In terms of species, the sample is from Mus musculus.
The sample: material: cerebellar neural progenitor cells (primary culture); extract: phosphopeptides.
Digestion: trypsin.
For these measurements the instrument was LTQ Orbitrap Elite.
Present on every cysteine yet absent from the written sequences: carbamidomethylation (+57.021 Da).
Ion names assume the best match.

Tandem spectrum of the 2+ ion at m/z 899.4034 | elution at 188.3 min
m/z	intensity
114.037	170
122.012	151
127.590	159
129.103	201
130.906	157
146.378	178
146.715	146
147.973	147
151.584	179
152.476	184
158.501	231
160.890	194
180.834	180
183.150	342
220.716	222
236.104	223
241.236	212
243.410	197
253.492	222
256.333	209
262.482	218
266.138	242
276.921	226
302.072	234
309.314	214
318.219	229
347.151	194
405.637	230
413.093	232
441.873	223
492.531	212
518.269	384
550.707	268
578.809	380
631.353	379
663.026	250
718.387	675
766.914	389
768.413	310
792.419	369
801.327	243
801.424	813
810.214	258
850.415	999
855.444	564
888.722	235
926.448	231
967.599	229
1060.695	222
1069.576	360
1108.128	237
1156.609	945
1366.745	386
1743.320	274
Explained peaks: y6 = 518.27, y7 +L = 631.35, y8 +H = 768.41, y9 +S = 855.44, y11 +TL = 1069.58, y12 +S = 1156.61, y12++ = 578.81, y14 +PI = 1366.75, y15-H3PO4++ = 718.39, y16-H3PO4++ = 766.91, prec-H3PO4++ = 850.42
Match: S[Phospho]PS[Phospho]PISTLSHLAGSAGR
Estimated confidence: 99%
Formula: C69H118N22O30P2
Precursor error: +3.5 ppm
Intensity explained: 37%
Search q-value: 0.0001
Precursor neutral mass: 1796.792 Da
Order not fixed by the main ion series: S1-S3, P4-I5, T7-L8, A12-R17